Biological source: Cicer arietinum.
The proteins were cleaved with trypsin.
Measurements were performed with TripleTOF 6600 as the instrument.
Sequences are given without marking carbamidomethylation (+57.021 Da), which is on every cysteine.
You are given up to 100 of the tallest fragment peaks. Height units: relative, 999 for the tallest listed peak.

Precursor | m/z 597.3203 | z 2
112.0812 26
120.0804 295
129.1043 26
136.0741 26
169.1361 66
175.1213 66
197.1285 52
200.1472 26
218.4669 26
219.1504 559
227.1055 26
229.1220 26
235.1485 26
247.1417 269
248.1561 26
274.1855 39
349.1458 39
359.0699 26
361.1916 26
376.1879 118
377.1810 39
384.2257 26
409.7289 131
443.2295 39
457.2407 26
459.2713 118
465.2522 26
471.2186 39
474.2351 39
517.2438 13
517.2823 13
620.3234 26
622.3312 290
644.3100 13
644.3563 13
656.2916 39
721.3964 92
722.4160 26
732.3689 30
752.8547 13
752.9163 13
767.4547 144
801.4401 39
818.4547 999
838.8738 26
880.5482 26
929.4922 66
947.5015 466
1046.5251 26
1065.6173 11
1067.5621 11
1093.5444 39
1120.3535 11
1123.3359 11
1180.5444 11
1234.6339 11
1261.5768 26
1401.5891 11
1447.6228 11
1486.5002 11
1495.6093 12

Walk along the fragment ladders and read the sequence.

Precursor m/z = 597.3203, charge = 2+, neutral mass = 1192.626 Da.

y series, read from the C-terminus, starting from water plus a proton (19.018):
y1 175.1213: +156.1035 = R
y2 274.1855: +99.0642 = V
y4 459.2713: +185.0858 = a gap that could be A + N, or G + Q
y5 622.3312: +163.0599 = Y
y6 721.3964: +99.0652 = V
y7 818.4547: +97.0583 = P
y8 947.5015: +129.0468 = E
Last y ion to whole peptide (MH+): 246.13 = a gap that could be F + V

Starting from a proton (1.007), the b series reads from the N-terminus:
b2 247.1417: +246.1344 = a gap that could be F + V
b3 376.1879: +129.0462 = E

Combined: {246.1344}EPVY{185.0858}VR. These steps give only the mass of each gap.

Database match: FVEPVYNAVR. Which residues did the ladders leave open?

- FV: calculated 246.137, observed 246.1344
- NA: calculated 185.080, observed 185.0858
The peptide's calculated mass is 1192.624 Da.

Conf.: high, 99%
Annotation: 120.0804 immonium F, 136.0741 immonium Y, 175.1213 y1, 197.1285 internal PV, 219.1504 a2, 247.1417 b2, 274.1855 y2, 376.1879 b3, 377.1810 internal VYN, 409.7289 y7^2, 459.2713 y4, 465.2522 y8-H2O^2, 474.2351 internal PVYN, 622.3312 y5, 721.3964 y6, 801.4401 y7-NH3, 818.4547 y7, 929.4922 y8-H2O, 947.5015 y8